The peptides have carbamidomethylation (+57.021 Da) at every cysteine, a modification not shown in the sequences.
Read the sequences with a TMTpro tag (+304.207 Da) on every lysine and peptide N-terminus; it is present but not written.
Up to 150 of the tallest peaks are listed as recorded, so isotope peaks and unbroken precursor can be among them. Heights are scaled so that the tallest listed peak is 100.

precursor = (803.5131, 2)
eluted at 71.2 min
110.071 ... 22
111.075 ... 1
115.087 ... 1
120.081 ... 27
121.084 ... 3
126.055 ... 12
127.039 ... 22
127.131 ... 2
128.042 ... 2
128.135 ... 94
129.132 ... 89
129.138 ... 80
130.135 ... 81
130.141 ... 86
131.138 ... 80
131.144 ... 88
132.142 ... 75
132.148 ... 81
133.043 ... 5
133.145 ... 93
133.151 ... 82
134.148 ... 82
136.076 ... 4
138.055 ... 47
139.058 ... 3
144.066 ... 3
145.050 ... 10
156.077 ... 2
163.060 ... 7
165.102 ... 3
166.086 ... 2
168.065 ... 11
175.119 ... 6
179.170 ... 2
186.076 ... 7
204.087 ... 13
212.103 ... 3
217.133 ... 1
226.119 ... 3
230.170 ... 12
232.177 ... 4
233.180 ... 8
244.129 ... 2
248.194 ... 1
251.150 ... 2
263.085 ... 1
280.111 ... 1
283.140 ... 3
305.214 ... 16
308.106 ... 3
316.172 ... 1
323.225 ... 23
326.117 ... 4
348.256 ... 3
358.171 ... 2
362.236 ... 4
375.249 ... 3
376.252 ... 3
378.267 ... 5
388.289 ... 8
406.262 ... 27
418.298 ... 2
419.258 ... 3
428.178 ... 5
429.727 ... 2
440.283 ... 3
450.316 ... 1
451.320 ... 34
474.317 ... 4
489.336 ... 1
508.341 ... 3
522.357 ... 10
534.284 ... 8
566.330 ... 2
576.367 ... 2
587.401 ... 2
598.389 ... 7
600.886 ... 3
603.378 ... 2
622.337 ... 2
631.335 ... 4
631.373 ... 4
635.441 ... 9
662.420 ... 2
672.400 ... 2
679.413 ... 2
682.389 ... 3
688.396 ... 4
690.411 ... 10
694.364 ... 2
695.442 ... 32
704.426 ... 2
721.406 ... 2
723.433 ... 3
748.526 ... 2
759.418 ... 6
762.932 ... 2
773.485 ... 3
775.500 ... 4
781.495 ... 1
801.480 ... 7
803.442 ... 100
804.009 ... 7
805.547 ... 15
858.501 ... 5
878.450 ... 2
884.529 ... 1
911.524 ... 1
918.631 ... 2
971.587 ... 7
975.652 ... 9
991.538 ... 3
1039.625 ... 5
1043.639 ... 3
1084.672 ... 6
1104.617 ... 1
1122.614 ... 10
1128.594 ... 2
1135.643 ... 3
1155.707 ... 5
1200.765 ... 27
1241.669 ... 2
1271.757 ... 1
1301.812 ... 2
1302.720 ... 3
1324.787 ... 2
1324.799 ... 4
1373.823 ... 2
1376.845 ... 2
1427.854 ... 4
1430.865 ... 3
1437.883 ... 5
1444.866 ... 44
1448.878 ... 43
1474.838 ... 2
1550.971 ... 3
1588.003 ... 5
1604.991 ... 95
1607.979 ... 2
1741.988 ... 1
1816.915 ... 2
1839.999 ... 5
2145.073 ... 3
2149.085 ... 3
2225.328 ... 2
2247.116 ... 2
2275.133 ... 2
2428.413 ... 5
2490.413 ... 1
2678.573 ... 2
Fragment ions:
m/z 128.14: reporter ion
m/z 133.15: reporter ion
m/z 129.13: reporter ion
m/z 131.14: reporter ion
m/z 130.14: reporter ion
m/z 134.15: reporter ion
m/z 133.15: reporter ion
m/z 130.14: reporter ion
m/z 132.15: reporter ion
m/z 131.14: reporter ion
m/z 129.14: reporter ion
m/z 132.14: reporter ion
m/z 451.32: y1
m/z 406.26: b1
m/z 1200.77: y9
m/z 305.21: whole tag
m/z 805.55: y5
m/z 522.36: y2
m/z 975.65: y7
m/z 635.44: y3
m/z 971.59: b7
m/z 801.48: b5
m/z 1084.67: b8
m/z 378.27: a1
m/z 1155.71: b9
m/z 858.50: b6
m/z 688.40: b4
m/z 631.37: b3
m/z 600.89: y9++
m/z 773.49: a5
m/z 283.14: int. PQG
m/z 748.53: y4
m/z 603.38: a3
m/z 918.63: y6
m/z 566.33: int. PQGIGL
m/z 127.13: reporter ion
Shortlist:
1) TPQGIGLLAK	near certain, 99%
Elemental formula: C61[13C]14H130N14[15N]4O19
Theoretical neutral mass: 1605.0111 Da
Backbone bonds with an ion: 8 of 9
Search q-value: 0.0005
Protein match: Potassium voltage-gated channel subfamily KQT member 3 (Kcnq3, O88944)
Observed mass: 1605.012 Da
Order taken from the database: P2-Q3

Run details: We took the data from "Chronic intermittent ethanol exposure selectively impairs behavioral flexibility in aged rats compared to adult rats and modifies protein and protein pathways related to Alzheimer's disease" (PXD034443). The sample is from Rattus norvegicus. Experimental condition: material: hippocampus; time: aged (70 weeks old at start); tmt mix: ethanol gavage and water gavage rats; fraction: 5. Digested with trypsin. Mass spectrometer used: Q Exactive HF.